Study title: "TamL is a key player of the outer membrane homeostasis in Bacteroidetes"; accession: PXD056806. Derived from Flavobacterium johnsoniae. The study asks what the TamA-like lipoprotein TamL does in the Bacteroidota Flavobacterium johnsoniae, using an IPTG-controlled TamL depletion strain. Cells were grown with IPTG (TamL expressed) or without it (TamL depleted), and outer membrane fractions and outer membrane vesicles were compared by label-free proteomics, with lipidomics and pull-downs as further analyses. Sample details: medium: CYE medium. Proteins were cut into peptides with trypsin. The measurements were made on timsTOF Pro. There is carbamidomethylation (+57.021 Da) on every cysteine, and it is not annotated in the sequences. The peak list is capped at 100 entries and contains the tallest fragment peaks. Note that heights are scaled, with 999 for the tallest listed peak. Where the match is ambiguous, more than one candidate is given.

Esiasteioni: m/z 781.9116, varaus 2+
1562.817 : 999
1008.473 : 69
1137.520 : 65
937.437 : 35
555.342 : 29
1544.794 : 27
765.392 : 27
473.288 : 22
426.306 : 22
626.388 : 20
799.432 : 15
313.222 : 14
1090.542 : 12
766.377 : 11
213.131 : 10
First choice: KALLEAGDYEGLQR, 90%
Formula: C68H111N19O23
Calculated mass: 1561.8100 Da
Precursor error: -0.9 ppm
Intensity explained: 95%
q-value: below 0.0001
Source protein: Small ribosomal subunit protein uS14 (rpsN, A5FN08)
Order not fixed by the main ion series: K1-L3, G7-D8, Y9-E10, G11-R14
Peak assignments: 1562.817 = p | 1008.473 = y9 | 1137.520 = y10 | 937.437 = y8 | 555.342 = b5 | 765.392 = y6 | 473.288 = y4 | 426.306 = b4 | 626.388 = b6 | 313.222 = b3 | 1090.542 = b10